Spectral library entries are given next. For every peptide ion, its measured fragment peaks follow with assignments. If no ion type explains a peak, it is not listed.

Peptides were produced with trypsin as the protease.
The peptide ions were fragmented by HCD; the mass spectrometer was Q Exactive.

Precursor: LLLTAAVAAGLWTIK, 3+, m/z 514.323
129.103 196 y1-18
147.114 151 y1
159.092 163 Imm-W
199.181 561 a2
227.177 332 b2
244.130 134 int. TAA
357.215 131 int. LTAA
361.246 184 y3
394.740 114 y7^2+
529.316 131 y4-18
547.326 439 y4
565.373 186 b6-18
583.384 295 b6
660.409 177 y5
682.453 246 b7
717.432 999 y6
788.471 745 y7
859.507 815 y8
958.575 126 y9
Chance of being right: 0.99

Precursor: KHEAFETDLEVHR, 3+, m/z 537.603
120.082 600 Imm-F
175.120 465 y1
189.088 139 int. TD-28
201.124 260 int. DL-28
215.140 222 int. LE-28
217.083 256 int. TD
229.120 107 int. DL
243.135 112 int. LE
266.163 123 b2
267.110 193 int. HE
277.120 121 int. FE
312.179 404 y2
327.191 307 y5^2+
411.248 652 y3
413.201 107 b7-18^2+
435.231 231 y7^2+
470.715 104 b8-18^2+
479.719 471 b8^2+
485.219 106 int. HEAF
494.907 116 y12^3+
522.280 108 y4-18
531.606 111 precursor-18^3+
531.937 131 precursor-18^3+ isotope
540.292 999 y4
613.312 213 b5
653.375 534 y5
741.855 363 y12^2+
742.357 373 b6
768.403 469 y6
869.452 408 y7
958.430 383 b8
998.501 125 y8
1071.526 113 b9
1216.612 128 y10
Chance of being right: 0.99

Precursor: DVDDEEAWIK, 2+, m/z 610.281
86.097 434 Imm-L/I
88.040 64 a1
102.056 54 Imm-E
129.103 172 y1-18
130.087 73 y1-17
147.113 121 y1
159.092 61 Imm-W
187.109 999 a2
215.104 251 b2
217.083 34 int. DE-28
245.078 91 int. DE
260.198 90 y2
330.131 32 b3
445.160 25 b4
446.278 45 y3
517.316 51 y4
646.360 57 y5
775.402 57 y6
890.429 96 y7
1005.457 387 y8
Chance of being right: 0.99